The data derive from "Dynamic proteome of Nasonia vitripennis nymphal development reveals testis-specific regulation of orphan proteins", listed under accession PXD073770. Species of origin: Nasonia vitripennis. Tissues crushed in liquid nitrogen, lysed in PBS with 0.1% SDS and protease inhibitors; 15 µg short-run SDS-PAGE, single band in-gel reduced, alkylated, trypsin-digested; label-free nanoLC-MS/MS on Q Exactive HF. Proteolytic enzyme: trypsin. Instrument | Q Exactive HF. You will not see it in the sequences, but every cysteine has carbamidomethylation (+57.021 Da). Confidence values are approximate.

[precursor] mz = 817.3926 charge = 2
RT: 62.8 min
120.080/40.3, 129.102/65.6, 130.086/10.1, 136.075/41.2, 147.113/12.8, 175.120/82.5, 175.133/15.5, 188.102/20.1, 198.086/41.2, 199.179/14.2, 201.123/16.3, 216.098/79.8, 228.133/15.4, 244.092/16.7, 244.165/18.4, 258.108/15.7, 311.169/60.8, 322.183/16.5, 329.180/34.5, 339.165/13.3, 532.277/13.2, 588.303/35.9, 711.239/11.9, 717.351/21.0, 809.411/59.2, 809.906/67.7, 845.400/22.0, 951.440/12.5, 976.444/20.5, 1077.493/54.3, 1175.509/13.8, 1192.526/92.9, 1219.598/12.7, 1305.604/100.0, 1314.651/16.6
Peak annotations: y1 +R 175.12 | y5 588.30 | y6 +E 717.35 | y7 +Q 845.40 | y8 +M 976.44 | y9 +T 1077.49 | y10 +D 1192.53 | y11 +L 1305.60 | b2 +NT 216.10 | b3 +I 329.18 | y10-NH3 1175.51 | b2-H2O 198.09 | b3-H2O 311.17 | a2 188.10 | internal QE 258.11
Candidate peptides:
- NTILDTMQEGQIDR	0.99
Theoretical neutral mass: 1632.7777 Da
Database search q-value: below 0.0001
Source protein: Nicalin (100121347, A0A7M7G6Y4)
Location: 395-408
Organism: Nasonia vitripennis
Precursor neutral mass: 1632.771 Da
Stretches of unproven order: N1-T2, G10-D13